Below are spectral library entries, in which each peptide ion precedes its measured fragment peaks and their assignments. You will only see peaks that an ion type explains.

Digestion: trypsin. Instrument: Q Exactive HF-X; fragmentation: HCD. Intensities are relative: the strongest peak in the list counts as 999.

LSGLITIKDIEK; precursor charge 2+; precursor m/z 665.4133
101.109; 71 <imm(K)> | 102.057; 157 <imm(E)> | 129.104; 999 <y1-H2O> | 130.088; 169 <y1-NH3> | 147.115; 324 <y1> |
173.131; 161 <a2> | 201.126; 196 <b2> | 240.137; 176 <b3-H2O> | 258.148; 305 <b3> | 276.159; 67 <y2> |
343.239; 286 <a4> | 371.234; 228 <b4> | 389.244; 78 <y3> | 456.325; 47 <a5> | 480.298; 64 <y8^2+> |
484.319; 49 <b5> | 504.275; 80 <y4> | 565.353; 164 <y10^2+> | 608.871; 210 <y11^2+> | 632.371; 124 <y5> |
745.459; 95 <y6> | 846.505; 424 <y7> | 941.579; 81 <b9> | 959.591; 296 <y8> | 1129.699; 89 <y10> |
1183.710; 54 <b11> | 1216.734; 48 <y11>
Estimated confidence: confident, 99%

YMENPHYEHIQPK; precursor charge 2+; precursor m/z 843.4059
110.075; 44 <imm(H)> | 129.104; 266 <y1-H2O> | 130.089; 50 <y1-NH3> | 136.078; 112 <imm(Y)> | 147.115; 198 <y1> |
226.159; 166 <y2-H2O> | 244.169; 999 <y2> | 267.119; 332 <a2> | 295.117; 179 <b2> | 354.219; 118 <y3-H2O> |
355.204; 146 <y3-NH3> | 372.231; 74 <y3> | 375.138; 52 <int MEN> | 424.160; 103 <b3> | 526.280; 111 <y8^2+> |
538.208; 127 <b4> | 574.806; 175 <y9^2+> | 601.249; 101 <b9^2+> | 622.372; 87 <y5> | 631.828; 103 <y10^2+> |
687.348; 73 <y11-H2O^2+> | 687.844; 120 <y11-NH3^2+> | 696.349; 138 <y11^2+> | 721.818; 98 <b11^2+> | 751.421; 97 <y6> |
761.863; 63 <y12^2+> | 772.318; 100 <b6> | 834.409; 315 <precursor-H2O^2+> | 834.897; 480 <precursor-NH3^2+> | 914.493; 189 <y7> |
1051.536; 58 <y8> | 1064.432; 63 <b8> | 1148.598; 355 <y9> | 1201.476; 77 <b9> | 1314.582; 120 <b10> |
1414.639; 61 <a11> | 1442.635; 377 <b11>
Estimated confidence: confident, 99%